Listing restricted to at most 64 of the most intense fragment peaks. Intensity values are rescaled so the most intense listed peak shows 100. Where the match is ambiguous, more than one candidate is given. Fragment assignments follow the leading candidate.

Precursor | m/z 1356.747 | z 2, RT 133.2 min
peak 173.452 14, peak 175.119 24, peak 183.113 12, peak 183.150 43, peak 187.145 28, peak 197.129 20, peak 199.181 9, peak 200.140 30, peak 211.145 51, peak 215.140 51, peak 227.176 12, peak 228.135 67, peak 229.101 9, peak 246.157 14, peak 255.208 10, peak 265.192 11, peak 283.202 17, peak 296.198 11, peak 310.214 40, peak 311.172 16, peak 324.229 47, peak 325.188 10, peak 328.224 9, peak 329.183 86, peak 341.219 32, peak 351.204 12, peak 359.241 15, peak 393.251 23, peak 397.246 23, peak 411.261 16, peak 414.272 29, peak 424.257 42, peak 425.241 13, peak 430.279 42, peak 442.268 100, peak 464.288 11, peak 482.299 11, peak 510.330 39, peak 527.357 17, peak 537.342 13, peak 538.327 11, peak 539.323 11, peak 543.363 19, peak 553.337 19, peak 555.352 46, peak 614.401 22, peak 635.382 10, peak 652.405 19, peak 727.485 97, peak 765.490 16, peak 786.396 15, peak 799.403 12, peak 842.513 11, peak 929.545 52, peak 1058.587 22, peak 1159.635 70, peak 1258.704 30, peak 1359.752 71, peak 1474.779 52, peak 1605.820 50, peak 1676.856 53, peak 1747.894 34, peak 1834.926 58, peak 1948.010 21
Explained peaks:
ion	m/z
y1 +R	175.119
y2 +A	246.157
y3 +L	359.241
y4 +A	430.279
y5 +I	543.363
y6 +A	614.401
y7 +L	727.485
y8 +D	842.513
y9 +S	929.545
y10 +E	1058.587
y11 +T	1159.635
y12 +V	1258.704
y13 +T	1359.752
y14 +D	1474.779
y15 +M	1605.820
y16 +A	1676.856
y17 +A	1747.894
y18 +S	1834.926
y19 +L	1948.010
b2 +IT	215.140
b3 +L	328.224
b4 +N	442.268
b5 +L	555.352
b6 +P	652.405
b7 +I	765.490
b2-H2O	197.129
b3-H2O	310.214
b4-H2O	424.257
b4-NH3	425.241
b5-H2O	537.342
b5-NH3	538.327
b6-NH3	635.382
a2	187.145
a4	414.272
a5	527.357
internal-LP-CO	183.150
internal-IL-CO	199.181
internal-LN-CO	200.140
internal-LP	211.145
internal-IL	227.176
internal-LN	228.135
internal-TLN-H2O	311.172
internal-LPI	324.229
internal-NLP	325.188
internal-TLN	329.183
internal-LNL	341.219
internal-PILS	411.261
internal-PILSA	482.299
internal-PILSAA	553.337
Candidates:
1) ITLNLPILSAAMDTVTESDLAIALAR - 99%
Modifications: none; Molecular formula: C119H206N30O39S; Bond coverage: 24 of 25; Precursor neutral mass: 2711.479 Da

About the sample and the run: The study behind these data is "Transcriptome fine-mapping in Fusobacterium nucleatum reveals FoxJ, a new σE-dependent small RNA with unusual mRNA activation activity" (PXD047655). Organism(s): Fusobacterium nucleatum subsp. nucleatum ATCC 23726. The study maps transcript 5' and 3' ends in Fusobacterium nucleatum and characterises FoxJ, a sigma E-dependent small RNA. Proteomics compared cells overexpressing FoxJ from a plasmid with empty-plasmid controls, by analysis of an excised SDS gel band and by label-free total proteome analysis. Proteolysis: trypsin. Instrument: Orbitrap Fusion (fragmentation by HCD).